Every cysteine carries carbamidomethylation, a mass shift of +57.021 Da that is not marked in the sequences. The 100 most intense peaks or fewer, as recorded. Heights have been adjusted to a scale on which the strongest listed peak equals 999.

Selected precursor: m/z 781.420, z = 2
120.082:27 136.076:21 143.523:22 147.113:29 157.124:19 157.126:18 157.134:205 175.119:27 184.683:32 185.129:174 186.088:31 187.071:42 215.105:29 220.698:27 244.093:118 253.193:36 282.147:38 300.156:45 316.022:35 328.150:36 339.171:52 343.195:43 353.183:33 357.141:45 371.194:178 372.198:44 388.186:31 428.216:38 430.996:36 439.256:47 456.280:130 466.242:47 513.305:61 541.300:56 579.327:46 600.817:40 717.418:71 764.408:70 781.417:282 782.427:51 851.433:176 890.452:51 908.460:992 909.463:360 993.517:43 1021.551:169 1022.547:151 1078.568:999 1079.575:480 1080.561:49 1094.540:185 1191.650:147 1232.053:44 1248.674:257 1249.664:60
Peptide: ALEGIGIGSGQLGFSR (confidence 0.99)
PTMs: none | Intensity explained: 75% | Backbone bonds with an ion: 11 of 15 | Neutral mass: 1560.825 Da
What each peak is:
1078.568 y11
908.460 y9
1079.575 y11 13C
909.463 y9 13C
1248.674 y13
157.134 a2
371.194 b4
851.433 y8
185.129 b2
1021.551 y10
1022.547 y10 13C
1191.650 y12
764.408 y7
513.305 a6
541.300 b6
890.452 y9-H2O
466.242 y4
579.327 y5
300.156 internal LEG
372.198 b4 13C
187.071 internal EG
282.147 internal LEG-H2O
353.183 b4-H2O
186.088 internal GQ
120.082 imm(F)
175.119 y1

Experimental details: Species sampled: Homo sapiens. Peptides were fragmented with HCD.